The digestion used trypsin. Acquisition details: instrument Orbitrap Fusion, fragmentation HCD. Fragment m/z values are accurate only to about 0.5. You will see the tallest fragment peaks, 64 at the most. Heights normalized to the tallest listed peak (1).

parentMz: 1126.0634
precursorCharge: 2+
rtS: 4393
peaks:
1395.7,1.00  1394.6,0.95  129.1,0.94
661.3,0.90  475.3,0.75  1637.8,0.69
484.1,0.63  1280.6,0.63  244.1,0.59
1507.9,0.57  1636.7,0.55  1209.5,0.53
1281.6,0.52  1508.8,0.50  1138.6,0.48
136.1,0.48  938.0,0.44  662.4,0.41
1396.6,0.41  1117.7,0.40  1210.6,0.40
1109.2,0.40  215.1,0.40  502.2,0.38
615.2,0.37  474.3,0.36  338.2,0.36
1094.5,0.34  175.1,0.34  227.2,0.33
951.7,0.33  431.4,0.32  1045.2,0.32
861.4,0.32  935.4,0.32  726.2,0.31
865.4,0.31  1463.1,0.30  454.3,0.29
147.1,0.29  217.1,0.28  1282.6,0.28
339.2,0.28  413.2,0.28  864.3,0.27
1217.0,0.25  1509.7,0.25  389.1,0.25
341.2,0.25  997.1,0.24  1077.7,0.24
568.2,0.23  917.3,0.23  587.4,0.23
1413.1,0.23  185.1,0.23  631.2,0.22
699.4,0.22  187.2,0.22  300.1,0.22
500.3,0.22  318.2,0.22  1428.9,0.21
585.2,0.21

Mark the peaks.
136.1 [Y immonium] | 175.1 [y1] | 187.2 [a2] | 215.1 [b2] | 338.2 [y2] | 413.2 [b4-H2O] | 474.3 [a5] | 475.3 [y3] | 484.1 [b5-H2O] | 502.2 [b5] | 587.4 [a6] | 615.2 [b6] | 661.3 [y4] | 662.4 [y4 isotope] | 861.4 [y6] | 1138.6 [y8] | 1209.5 [y9] | 1210.6 [y9 isotope] | 1280.6 [y10] | 1281.6 [y10 isotope] | 1394.6 [y11] | 1395.7 [y11 isotope] | 1507.9 [y12] | 1508.8 [y12 isotope] | 1636.7 [y13] | 1637.8 [y13 isotope]

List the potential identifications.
{"LTTDAIELNAANYTVWHYR": "99%"}